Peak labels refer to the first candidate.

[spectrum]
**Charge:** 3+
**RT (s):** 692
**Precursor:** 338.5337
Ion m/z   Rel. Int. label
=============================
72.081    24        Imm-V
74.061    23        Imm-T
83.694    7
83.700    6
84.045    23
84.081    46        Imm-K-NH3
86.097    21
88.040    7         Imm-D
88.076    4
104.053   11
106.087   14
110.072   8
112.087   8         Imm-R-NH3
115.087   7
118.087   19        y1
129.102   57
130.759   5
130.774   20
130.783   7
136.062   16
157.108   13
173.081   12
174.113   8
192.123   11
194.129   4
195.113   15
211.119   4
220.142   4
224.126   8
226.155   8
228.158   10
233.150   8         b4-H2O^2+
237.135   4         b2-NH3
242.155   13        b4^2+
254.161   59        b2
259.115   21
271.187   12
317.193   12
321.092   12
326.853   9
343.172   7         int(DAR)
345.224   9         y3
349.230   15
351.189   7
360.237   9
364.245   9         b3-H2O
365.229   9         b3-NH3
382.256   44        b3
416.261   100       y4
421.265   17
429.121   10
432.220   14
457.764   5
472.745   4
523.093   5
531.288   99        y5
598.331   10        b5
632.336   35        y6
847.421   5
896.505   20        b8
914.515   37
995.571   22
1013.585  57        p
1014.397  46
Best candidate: RPKTDARAV
Match probability: 99%
Also possible: none
PTMs: none | Calculated monoisotopic mass: 1012.5778 Da | Mass error: +1.5 ppm | Intensity explained: 52% | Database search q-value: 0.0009 | Observed mass: 1012.579 Da

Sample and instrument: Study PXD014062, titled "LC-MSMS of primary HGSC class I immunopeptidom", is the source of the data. Source organism: Homo sapiens. Sample details: material: ovarian tumor tissue; clinical group: high-grade serous ovarian carcinoma; extract: MHC class I immunoprecipitated peptides (W6/32). No protease was used to prepare these peptides. Instrument used: Q Exactive HF.